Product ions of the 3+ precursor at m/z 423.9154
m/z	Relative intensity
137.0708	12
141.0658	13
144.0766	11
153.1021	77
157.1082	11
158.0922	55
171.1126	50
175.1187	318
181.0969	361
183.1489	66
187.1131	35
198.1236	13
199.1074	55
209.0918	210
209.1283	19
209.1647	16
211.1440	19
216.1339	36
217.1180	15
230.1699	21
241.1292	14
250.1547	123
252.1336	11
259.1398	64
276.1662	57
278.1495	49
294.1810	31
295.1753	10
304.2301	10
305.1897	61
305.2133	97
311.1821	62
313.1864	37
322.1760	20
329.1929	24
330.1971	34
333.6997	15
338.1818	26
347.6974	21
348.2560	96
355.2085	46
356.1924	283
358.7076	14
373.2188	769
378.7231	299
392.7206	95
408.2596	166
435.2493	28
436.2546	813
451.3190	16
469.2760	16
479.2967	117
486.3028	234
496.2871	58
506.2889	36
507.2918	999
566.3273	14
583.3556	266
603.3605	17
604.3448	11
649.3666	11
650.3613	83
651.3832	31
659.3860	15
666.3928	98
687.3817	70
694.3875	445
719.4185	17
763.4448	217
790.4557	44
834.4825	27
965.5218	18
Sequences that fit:
1. [+304.2071]-MAPT[-18.0106]PIPTR: very likely
Theoretical neutral mass: 1268.7236 Da
Mass error: +0.6 ppm
Explained intensity: 72%
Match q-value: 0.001
Protein: Drebrin (DBN1, Q16643)
Location: 328-336
Identified fragments: 153.1021 PT[-18.0106]-CO internal; 157.1082 y1-H2O; 158.0922 y1-NH3; 171.1126 PT-CO internal; 175.1187 y1; 181.0969 PT[-18.0106] internal; 183.1489 PI-CO internal; 187.1131 y3²⁺; 199.1074 PT internal; 211.1440 PI internal; 252.1336 APT[-18.0106] internal; 259.1398 y2-NH3; 276.1662 y2; 278.1495 PT[-18.0106]P internal; 294.1810 T[-18.0106]PI internal; 305.2133 tag ion; 333.6997 y6²⁺; 355.2085 y3-H2O; 356.1924 y3-NH3; 373.2188 y3; 408.2596 a1; 436.2546 b1; 469.2760 y4-NH3; 479.2967 a2; 486.3028 y4; 507.2918 b2; 566.3273 y5-NH3; 583.3556 y5; 604.3448 b3; 649.3666 y6-NH3; 659.3860 a4; 666.3928 y6; 687.3817 b4; 763.4448 y7; 834.4825 y8

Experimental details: Sampled organism(s): Homo sapiens. Sample conditions: run type: fraction series; extract: Fe-NTA phosphopeptide enrichment; fraction: 4. Protein digestion was performed with trypsin. Spectra were acquired by HCD fragmentation; the instrument was Orbitrap Ascend.